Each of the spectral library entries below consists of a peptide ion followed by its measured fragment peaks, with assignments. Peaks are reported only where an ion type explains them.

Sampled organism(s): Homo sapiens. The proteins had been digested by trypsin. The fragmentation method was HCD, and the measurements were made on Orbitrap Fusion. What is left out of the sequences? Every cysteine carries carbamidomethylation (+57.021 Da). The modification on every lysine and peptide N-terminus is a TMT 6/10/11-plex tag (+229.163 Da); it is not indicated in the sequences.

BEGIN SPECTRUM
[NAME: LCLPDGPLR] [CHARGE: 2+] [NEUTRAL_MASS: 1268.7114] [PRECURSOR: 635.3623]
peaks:
175.118[23.8] = y(1)
230.170[100.0] = whole tag
315.258[12.7] = a(1)
343.254[16.3] = b(1)
425.254[10.4] = y(4)-17
442.277[98.5] = y(4)
503.283[24.1] = b(2)
588.373[9.5] = a(3)
616.366[16.2] = b(3)
654.356[10.7] = y(6)
810.437[8.3] = b(5)-18
828.447[40.3] = b(5)
885.467[11.7] = b(6)
END SPECTRUM
Confidence: firm, 98%

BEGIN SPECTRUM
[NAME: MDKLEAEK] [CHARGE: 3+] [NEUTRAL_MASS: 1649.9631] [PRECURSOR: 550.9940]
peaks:
230.170[100.0] = whole tag
376.275[26.0] = y(1)
476.236[22.5] = b(2)
505.318[8.7] = y(2)
538.319[19.3] = b(5)^2+
573.828[11.3] = b(6)^2+
576.356[22.3] = y(3)
588.370[20.1] = y(6)^2+
638.361[14.7] = b(7)^2+
645.887[10.3] = y(7)^2+
705.391[19.6] = y(4)
818.490[10.5] = y(5)
END SPECTRUM
Confidence: firm, 99%

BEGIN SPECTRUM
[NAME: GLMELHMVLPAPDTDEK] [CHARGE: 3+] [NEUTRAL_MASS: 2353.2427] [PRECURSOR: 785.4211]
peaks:
141.102[6.2] = int. PA-28
169.097[4.8] = int. PA
185.091[2.5] = int. PD-28
203.121[2.3] = int. MV-28
211.143[1.5] = int. LP
213.086[5.7] = int. PD
223.155[1.6] = int. LH-28
230.169[12.4] = whole tag
231.115[1.5] = int. MV
251.149[2.3] = int. LH
269.105[2.0] = int. HM
314.134[1.9] = int. PDT
368.176[1.8] = int. HMV
376.274[11.9] = y(1)
382.191[2.1] = int. LHM
400.274[4.4] = b(2)
429.161[2.6] = int. PDTD
446.750[1.2] = b(6)-18^2+
455.753[97.3] = b(6)^2+
458.234[2.3] = y(6)-18^2+
467.238[9.2] = y(6)^2+
487.306[2.2] = y(2)-18
502.753[1.2] = y(7)^2+
505.316[23.1] = y(2)
521.273[28.2] = b(7)^2+
531.314[6.4] = b(3)
558.205[1.3] = int. PDTDE
570.807[9.7] = b(8)^2+
620.342[6.3] = y(3)
627.350[1.4] = b(9)^2+
632.358[4.1] = a(4)
660.356[44.7] = b(4)
703.386[1.2] = y(4)-18
721.390[19.0] = y(4)
745.443[8.4] = a(5)
755.428[1.8] = b(5)-18
773.440[100.0] = b(5)
818.411[1.3] = y(5)-18
819.396[1.4] = y(5)-17
836.417[7.2] = y(5)
882.507[3.3] = a(6)
910.497[13.4] = b(6)
933.470[34.1] = y(6)
1004.503[9.8] = y(7)
1041.539[6.5] = b(7)
1083.553[2.9] = y(8)-18
1101.558[32.6] = y(8)
1140.605[4.2] = b(8)
1214.640[4.6] = y(9)
END SPECTRUM
Confidence: firm, 99%

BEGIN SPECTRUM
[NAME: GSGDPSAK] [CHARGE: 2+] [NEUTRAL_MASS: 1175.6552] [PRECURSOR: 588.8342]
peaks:
230.170[87.1] = whole tag
287.190[6.0] = b(1)
316.204[3.4] = y(4)^2+
374.221[3.7] = b(2)
376.275[91.5] = y(1)
447.311[8.4] = y(2)
534.343[4.4] = y(3)
546.271[100.0] = b(4)
613.386[3.1] = y(4)-18
631.397[84.7] = y(4)
730.358[7.2] = b(6)
773.397[3.4] = a(7)
801.391[3.6] = b(7)
END SPECTRUM
Confidence: firm, 99%

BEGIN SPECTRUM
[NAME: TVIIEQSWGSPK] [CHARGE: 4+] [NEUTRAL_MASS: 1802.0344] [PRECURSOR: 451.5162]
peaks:
159.091[56.5] = immonium W
198.088[5.4] = int. QS-18
215.139[3.6] = int. IE-28
216.098[4.1] = int. QS
230.170[24.1] = whole tag
237.167[59.9] = y(2)^2+
240.098[14.0] = int. EQ-18
243.135[5.2] = int. IE
246.123[10.1] = int. SW-28
256.110[2.2] = int. SW-18
258.109[7.2] = int. EQ
274.118[9.3] = int. SW
300.190[6.0] = y(4)-18^2+
303.223[5.7] = a(1)
331.141[2.6] = int. SWG
331.217[32.8] = b(1)
376.275[59.7] = y(1)
402.289[16.3] = a(2)
412.274[7.7] = b(2)-18
430.286[86.4] = b(2)
473.328[100.0] = y(2)
515.377[9.0] = a(3)
543.370[89.8] = b(3)
560.360[8.2] = y(3)
599.371[12.2] = y(4)-18
617.379[24.5] = y(4)
628.462[3.0] = a(4)
656.454[30.8] = b(4)
785.492[14.3] = b(5)
890.499[3.9] = y(6)
913.554[5.7] = b(6)
982.566[4.6] = b(7)-18
1000.585[3.0] = b(7)
END SPECTRUM
Confidence: firm, 99%